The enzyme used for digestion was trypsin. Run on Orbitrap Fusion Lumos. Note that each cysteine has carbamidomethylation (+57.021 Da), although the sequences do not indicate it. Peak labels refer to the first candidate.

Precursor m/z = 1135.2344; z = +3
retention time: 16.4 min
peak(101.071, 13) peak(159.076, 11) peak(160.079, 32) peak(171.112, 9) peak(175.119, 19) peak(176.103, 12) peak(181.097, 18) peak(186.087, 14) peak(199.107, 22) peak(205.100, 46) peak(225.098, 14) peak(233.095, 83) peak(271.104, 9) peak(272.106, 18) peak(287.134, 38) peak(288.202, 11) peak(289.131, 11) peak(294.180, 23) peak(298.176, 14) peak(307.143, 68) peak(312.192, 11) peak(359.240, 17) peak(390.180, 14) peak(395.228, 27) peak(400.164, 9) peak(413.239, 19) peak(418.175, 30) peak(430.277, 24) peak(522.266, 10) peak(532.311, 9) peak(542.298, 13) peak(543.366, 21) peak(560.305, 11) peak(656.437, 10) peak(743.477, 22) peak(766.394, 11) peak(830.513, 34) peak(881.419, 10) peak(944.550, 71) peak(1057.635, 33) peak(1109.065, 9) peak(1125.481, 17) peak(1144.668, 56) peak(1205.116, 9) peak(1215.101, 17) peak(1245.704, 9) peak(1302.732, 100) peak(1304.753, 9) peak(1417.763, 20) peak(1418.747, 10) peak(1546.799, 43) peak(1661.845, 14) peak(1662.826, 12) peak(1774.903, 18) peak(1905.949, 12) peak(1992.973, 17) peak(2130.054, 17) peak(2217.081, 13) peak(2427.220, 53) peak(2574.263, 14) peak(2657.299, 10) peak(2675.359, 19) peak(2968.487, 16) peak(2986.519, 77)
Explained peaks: 101.071 -> imm(Q), 159.076 -> internal TG, 171.112 -> internal PT-CO, 175.119 -> y1, 181.097 -> internal PT-H2O, 186.087 -> internal GQ, 199.107 -> internal PT, 205.100 -> a2, 225.098 -> internal SH, 233.095 -> b2, 272.106 -> b3-H2O, 287.134 -> internal TGQ, 288.202 -> y2, 294.180 -> internal PTI-H2O, 298.176 -> internal PIS, 312.192 -> internal PTI, 359.240 -> y3, 390.180 -> a4, 400.164 -> b4-H2O, 413.239 -> internal PTIT, 418.175 -> b4, 430.277 -> y4, 522.266 -> internal PISHS, 543.366 -> y5, 560.305 -> internal PTITF, 656.437 -> y6, 743.477 -> y7, 830.513 -> y8, 944.550 -> y9, 1057.635 -> y10, 1109.065 -> y21++, 1144.668 -> y11, 1205.116 -> y23-H2O++, 1245.704 -> y12, 1302.732 -> y13, 1417.763 -> y14, 1546.799 -> y15, 1661.845 -> y16, 1774.903 -> y17, 1905.949 -> y18, 1992.973 -> y19, 2130.054 -> y20, 2217.081 -> y21, 2427.220 -> y23, 2574.263 -> y24, 2657.299 -> y25-H2O, 2675.359 -> y25, 2968.487 -> y28-H2O, 2986.519 -> y28
Peptide call: MTGQPTITFPISHSMLDEDGTSLNSSILAALR - very strong
PTMs: none
Explained intensity: 82%
Bond coverage: 26 of 31
Neutral mass: 3402.681 Da